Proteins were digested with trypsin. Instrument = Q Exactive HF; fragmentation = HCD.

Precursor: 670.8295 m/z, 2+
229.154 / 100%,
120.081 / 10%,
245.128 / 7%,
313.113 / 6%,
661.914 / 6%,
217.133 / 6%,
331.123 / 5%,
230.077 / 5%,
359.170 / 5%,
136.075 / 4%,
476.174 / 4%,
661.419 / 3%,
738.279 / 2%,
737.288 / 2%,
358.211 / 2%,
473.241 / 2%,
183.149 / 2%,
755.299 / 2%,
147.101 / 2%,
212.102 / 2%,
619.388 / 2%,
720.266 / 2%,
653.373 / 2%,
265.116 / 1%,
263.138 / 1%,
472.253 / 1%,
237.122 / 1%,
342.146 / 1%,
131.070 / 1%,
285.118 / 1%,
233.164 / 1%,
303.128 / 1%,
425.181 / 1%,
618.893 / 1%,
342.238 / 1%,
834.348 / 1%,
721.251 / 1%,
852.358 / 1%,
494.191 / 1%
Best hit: DNTYFNPFIPL, probability 99%
PTMs: none | Precursor mass error: -0.3 ppm | Intensity explained: 85% | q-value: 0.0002 | Observed mass: 1339.644 Da | Cleavage: one end was not made by the enzyme | Residues whose order the peaks leave open: D1-N2, F5-N6, P10-L11
Peaks accounted for: y2 +PL (229.154), y3 +I (342.238), b2 +DN (230.077), b3 +T (331.123), b4 +Y (494.191), b6 +FN (755.299), b7 +P (852.358), b3-H2O (313.113), b4-H2O (476.174), b6-H2O (737.288), b7-H2O (834.348), a3 (303.128), NP internal (212.102), PF-CO internal (217.133), TY-CO internal (237.122), PF internal (245.128), TY internal (265.116), PFI internal (358.211), FNP internal (359.170), YFN internal (425.181), NPFI internal (472.253), F immonium (120.081), Y immonium (136.075)